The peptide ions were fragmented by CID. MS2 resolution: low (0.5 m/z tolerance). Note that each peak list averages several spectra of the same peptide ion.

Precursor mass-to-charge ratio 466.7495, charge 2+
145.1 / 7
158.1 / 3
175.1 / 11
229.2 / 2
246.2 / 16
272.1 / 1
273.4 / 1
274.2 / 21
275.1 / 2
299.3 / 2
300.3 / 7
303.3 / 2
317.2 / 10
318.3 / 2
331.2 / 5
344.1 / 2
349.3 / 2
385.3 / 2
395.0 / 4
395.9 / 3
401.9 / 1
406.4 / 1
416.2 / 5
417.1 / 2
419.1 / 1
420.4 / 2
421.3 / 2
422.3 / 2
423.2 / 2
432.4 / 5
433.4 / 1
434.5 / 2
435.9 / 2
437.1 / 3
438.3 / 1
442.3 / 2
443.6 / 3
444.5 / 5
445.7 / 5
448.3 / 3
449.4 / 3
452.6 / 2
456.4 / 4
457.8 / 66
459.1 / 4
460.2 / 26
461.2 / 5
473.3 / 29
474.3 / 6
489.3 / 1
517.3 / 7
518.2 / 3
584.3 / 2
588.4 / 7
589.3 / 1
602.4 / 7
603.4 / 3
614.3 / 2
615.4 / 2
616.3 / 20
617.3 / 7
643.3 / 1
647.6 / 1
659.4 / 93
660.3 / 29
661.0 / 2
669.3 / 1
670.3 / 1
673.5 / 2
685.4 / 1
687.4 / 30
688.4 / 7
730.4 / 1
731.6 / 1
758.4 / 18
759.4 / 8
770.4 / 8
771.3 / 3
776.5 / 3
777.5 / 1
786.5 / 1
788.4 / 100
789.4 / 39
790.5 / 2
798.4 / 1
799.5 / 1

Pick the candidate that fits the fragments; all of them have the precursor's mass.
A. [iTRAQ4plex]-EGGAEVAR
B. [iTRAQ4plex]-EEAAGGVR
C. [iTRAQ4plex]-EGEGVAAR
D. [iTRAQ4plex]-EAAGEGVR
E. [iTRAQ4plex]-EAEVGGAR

Candidate C: [iTRAQ4plex]-EGEGVAAR. Counting the matched b and y ions gives 12 for A, 8 for B, 14 for C, 11 for D and 10 for E.

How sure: 99%
Interpreted peaks: 158.1 (y1-NH3), 175.1 (y1), 246.2 (y2 or a1), 274.2 (b1), 300.3 (y3-NH3), 317.2 (y3), 331.2 (b2), 416.2 (y4), 417.1 (y4 13C), 442.3 (b3-H2O), 457.8 (parent-H2O^2), 460.2 (b3), 461.2 (b3 13C), 473.3 (y5), 474.3 (y5 13C), 517.3 (b4), 518.2 (b4 13C), 584.3 (y6-H2O), 588.4 (a5), 602.4 (y6), 603.4 (y6 13C), 616.3 (b5), 617.3 (b5 13C), 659.4 (y7), 660.3 (y7 13C), 687.4 (b6), 688.4 (b6 13C), 758.4 (b7), 759.4 (b7 13C)